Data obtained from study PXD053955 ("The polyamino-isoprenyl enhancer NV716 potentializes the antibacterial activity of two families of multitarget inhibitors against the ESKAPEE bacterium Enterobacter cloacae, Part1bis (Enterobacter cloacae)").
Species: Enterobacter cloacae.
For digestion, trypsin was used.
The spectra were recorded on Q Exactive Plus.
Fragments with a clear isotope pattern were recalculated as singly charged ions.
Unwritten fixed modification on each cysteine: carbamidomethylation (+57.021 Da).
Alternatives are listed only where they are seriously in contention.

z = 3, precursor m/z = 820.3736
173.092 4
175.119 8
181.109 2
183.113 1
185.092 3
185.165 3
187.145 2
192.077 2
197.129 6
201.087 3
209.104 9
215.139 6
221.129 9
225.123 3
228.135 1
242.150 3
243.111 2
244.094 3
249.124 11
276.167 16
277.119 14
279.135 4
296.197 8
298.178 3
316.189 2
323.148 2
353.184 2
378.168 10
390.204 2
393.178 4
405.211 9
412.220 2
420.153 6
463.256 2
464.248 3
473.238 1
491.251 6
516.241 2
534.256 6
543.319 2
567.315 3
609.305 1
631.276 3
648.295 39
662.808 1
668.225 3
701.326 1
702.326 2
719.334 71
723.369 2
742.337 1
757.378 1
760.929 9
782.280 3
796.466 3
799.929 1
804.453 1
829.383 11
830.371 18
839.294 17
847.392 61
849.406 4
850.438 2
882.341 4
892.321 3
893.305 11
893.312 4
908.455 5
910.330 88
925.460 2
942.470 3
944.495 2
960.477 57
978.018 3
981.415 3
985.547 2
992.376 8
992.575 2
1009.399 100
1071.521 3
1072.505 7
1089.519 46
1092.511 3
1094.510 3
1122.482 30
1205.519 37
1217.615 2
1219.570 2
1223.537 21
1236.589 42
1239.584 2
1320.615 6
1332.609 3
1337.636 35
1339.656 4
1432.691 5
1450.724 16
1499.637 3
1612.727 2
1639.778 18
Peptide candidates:
1. AHNDDDNGAVLTFELQANEETR (99%)
Mods: none
Calculated mass: 2458.0997 Da
Mass error: -0.3 ppm
Share of listed intensity explained: 85%
Protein: Putative glucose-6-phosphate 1-epimerase (HWQ14_18510, A0A7H8UI48)
Position in protein: 107-128
Protein's organism: Enterobacter cloacae
Neutral mass: 2458.099 Da
Order not shown by the fragments: A1-H2, N7-G8
Fragment annotation:
b10+: 1009.399
b9+: 910.330
y6+: 719.334
y7+: 847.392
y8+: 960.477
y9+: 1089.519
y10+: 1236.589
y5+: 648.295
b12-H2O+: 1205.519
y11+: 1337.636
b11+: 1122.482
b12+: 1223.537
y7-NH3+: 830.371
b8+: 839.294
y12+: 1450.724
y2+: 276.167
internal FE: 277.119
internal TF: 249.124
b9-NH3+: 893.305
y7-H2O+: 829.383
internal TFE: 378.168
internal TF-CO: 221.129
y3+: 405.211
b2+: 209.104
y1+: 175.119
b10-NH3+: 992.376
internal LT-H2O: 197.129
internal LT: 215.139
y4+: 534.256
y11-NH3+: 1320.615
internal LTFE: 491.251
b8++: 420.153
a9+: 882.341
y5-NH3+: 631.276
b14+: 1499.637
internal LQ: 242.150
b9-H2O+: 892.321
internal NE: 244.094
b6+: 668.225
y8-H2O+: 942.470
internal NGA: 243.111
internal FEL: 390.204
b3+: 323.148
internal LT-CO: 187.145
y4-H2O+: 516.241
y10-NH3+: 1219.570
a2+: 181.109
b15+: 1612.727
internal GAV: 228.135
y6-H2O+: 701.326